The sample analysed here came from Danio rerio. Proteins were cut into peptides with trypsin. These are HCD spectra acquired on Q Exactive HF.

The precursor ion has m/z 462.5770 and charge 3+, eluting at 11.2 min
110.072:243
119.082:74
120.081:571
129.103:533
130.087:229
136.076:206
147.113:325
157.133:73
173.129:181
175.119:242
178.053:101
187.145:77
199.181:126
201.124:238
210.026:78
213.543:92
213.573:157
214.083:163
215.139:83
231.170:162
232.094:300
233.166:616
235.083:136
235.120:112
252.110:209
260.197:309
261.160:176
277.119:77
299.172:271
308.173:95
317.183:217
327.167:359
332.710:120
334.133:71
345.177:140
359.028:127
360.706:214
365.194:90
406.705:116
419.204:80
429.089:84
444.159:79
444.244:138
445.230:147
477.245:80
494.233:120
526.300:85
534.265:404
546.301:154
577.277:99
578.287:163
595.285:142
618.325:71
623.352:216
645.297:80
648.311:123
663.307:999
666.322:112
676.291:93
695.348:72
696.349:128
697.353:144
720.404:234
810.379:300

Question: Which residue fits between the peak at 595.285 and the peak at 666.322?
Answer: Taking the difference yields 71.037, in agreement with alanine (A), residue mass 71.037.

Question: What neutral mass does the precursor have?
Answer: It is 1384.709 Da, since (m/z − 1.00728) × 3 gives that value.

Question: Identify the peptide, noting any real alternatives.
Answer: NHLETAPPHELK, 99%

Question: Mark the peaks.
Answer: 110.072 (imm(H)), 129.103 (y1-H2O), 130.087 (y1-NH3), 147.113 (y1), 235.083 (b2-NH3), 252.110 (b2), 260.197 (y2), 360.706 (y6^2+), 365.194 (b3), 477.245 (int PHEL), 494.233 (b4), 526.300 (y4), 577.277 (b5-H2O), 595.285 (b5), 623.352 (y5), 648.311 (b6-H2O), 666.322 (b6), 720.404 (y6)

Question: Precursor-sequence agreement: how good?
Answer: A theoretical m/z of 462.5772 puts the error at -0.5 ppm.